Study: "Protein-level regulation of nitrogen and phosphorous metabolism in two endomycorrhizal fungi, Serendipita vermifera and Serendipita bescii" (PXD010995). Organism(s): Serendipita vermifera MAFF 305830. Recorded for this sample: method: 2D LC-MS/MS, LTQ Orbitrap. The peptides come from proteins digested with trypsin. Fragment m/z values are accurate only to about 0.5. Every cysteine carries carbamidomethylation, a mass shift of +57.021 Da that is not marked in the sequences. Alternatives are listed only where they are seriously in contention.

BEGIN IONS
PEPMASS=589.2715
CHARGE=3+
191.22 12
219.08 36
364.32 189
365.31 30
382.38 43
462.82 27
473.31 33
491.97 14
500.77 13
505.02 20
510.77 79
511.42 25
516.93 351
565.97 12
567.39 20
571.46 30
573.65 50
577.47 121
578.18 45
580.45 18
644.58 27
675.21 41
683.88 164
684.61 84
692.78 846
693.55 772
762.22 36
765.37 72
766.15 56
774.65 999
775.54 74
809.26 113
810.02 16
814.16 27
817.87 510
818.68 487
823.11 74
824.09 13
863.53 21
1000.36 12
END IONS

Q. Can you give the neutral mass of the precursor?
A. 1764.793 Da, found by subtracting 1.00728 from the m/z and multiplying the difference by 3.

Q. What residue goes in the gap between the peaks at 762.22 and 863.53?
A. Spacing 101.31 -> threonine (T), residue mass 101.05.

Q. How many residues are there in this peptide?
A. A total of 15 residues.

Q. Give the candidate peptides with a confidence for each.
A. MSYPTWHTSSDNIAR
Probability: 99%

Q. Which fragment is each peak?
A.
  219.08 b2
  364.32 b3-H2O
  365.31 b3-H2O isotope
  473.31 y4
  516.93 y13+++
  644.58 y11++
  675.21 y6
  683.88 y12-H2O++
  684.61 y12-NH3++
  692.78 y12++
  762.22 y7
  765.37 y13-H2O++
  774.65 y13++
  809.26 y14-NH3++ or y14-H2O++
  817.87 y14++
  863.53 y8
  1000.36 y9

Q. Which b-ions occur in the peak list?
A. b2.